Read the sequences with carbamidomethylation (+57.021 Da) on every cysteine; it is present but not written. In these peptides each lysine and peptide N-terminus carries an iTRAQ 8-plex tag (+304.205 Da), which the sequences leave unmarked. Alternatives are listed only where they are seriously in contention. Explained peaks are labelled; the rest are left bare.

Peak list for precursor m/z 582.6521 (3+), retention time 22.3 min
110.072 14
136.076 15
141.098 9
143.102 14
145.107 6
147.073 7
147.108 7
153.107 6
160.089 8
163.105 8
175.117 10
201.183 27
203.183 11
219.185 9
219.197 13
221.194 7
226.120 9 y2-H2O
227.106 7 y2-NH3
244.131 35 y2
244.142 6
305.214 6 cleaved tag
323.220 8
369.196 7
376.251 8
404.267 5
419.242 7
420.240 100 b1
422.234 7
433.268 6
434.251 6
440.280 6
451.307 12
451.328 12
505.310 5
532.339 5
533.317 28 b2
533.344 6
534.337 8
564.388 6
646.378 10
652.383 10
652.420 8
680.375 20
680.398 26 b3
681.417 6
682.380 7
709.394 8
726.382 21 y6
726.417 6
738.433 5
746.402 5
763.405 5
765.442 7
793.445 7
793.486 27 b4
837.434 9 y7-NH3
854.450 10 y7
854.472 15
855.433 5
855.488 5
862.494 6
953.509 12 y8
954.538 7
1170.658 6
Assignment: DIFIVQTRPQPQ
Est. probability: 0.99
Other candidates: none
Mods: only the fixed ones
Formula: C72[13C]7H128N21[15N]O22
Calculated mass: 1744.9779 Da
Precursor mass error: -24.8 ppm
Backbone bonds with an ion: 7 of 11
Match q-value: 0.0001
Residues whose order the peaks leave open: T7-Q10, P11-Q12

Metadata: The sample is from Arachis hypogaea. The sample: run type: fraction series; material: shell; extract: high-pH reversed-phase peptide fraction; itraq channels: mixed treatment conditions. Protease for the digest: trypsin. For these measurements the instrument was TripleTOF 5600.